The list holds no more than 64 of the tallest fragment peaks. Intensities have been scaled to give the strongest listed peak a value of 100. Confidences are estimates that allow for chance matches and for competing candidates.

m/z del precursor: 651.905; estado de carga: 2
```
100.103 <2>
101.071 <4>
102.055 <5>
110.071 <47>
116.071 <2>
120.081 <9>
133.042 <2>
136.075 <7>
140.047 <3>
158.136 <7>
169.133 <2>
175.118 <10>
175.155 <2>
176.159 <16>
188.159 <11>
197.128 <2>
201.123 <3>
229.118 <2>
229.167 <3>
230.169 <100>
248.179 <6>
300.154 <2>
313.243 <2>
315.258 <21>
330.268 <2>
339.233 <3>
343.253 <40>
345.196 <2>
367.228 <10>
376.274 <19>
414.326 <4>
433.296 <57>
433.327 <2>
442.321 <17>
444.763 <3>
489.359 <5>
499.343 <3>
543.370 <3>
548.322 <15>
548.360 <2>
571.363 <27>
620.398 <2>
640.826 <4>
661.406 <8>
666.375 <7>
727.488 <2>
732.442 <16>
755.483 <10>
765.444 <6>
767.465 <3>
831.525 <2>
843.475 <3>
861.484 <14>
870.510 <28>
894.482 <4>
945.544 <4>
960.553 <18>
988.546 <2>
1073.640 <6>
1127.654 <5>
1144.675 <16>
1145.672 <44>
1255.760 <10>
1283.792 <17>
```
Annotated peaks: y1 = 376.274, y2 = 433.296, y3 = 548.322, y4 = 661.406, y5 = 732.442, y6 = 861.484, y7 = 960.553, b1 = 343.253, b2 = 442.321, b3 = 571.363, b5 = 755.483, b6 = 870.510, y6-H2O = 843.475, a1 = 315.258, a2 = 414.326, a3 = 543.370, a5 = 727.488, VE-CO internal = 201.123, VE internal = 229.118, VEA internal = 300.154, immonium E = 102.055, cleaved tag = 230.169
Proposed sequence: [TMT6plex]-LVEALDGK[TMT6plex] (prob. 99%)
Mods: a TMT 6/10/11-plex tag on the N-terminus and a TMT 6/10/11-plex tag on K8
Theoretical neutral mass: 1301.7960 Da
Matched intensity: 58%
Cleavages seen: 7 of 7
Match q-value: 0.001
Taxon: Nematostella vectensis
Precursor neutral mass: 1301.795 Da
Order not shown by the fragments: none

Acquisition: Sampled organism(s): Nematostella vectensis. Recorded for this sample: material: decellularized mesoglea (extracellular matrix). Protein digestion was performed with trypsin. Instrument of acquisition: Q Exactive.